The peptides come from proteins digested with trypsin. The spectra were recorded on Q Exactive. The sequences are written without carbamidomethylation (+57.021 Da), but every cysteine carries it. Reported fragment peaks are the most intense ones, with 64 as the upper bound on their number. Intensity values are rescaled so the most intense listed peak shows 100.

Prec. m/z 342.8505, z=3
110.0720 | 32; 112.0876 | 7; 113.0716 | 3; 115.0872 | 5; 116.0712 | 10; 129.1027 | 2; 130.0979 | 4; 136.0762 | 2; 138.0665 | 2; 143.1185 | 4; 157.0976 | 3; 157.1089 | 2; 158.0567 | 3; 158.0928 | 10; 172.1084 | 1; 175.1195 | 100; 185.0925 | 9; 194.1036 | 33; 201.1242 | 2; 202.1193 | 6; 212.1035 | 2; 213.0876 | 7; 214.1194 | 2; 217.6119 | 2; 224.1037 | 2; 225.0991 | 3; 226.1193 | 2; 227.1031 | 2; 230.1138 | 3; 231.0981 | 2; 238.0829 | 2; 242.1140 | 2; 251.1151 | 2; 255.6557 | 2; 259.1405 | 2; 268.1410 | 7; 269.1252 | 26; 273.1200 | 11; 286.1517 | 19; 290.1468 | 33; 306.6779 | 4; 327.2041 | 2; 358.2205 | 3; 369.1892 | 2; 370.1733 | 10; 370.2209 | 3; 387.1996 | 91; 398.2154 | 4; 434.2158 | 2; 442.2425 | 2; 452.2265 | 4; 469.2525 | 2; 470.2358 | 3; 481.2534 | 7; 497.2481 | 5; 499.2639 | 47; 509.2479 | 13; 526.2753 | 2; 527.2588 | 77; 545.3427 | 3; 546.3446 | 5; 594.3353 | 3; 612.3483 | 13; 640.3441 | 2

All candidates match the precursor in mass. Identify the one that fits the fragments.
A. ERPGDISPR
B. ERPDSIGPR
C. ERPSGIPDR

Final answer: C, ERPSGIPDR. Matched b and y ions per candidate: 2 for A, 2 for B and 8 for C.

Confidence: firm, 99%
Interpreted peaks: y1 175.1195; y3 387.1996; b5 527.2588; a5 499.2639; y3++ 194.1036; y2 290.1468; b2-NH3 269.1252; b2 286.1517; a6 612.3483; b5-H2O 509.2479; y2-NH3 273.1200; y1-NH3 158.0928; y3-NH3 370.1733; int(PS) 185.0925; b2-H2O 268.1410; imm R-NH3 112.0876; int(PD) 213.0876; int(RPSG) 398.2154; b4-H2O 452.2265; b4 470.2358; int(PS-CO) 157.0976; int(PSG) 242.1140; y3-H2O 369.1892; a4 442.2425; y1-H2O 157.1089; int(PSG-H2O) 224.1037; b6 640.3441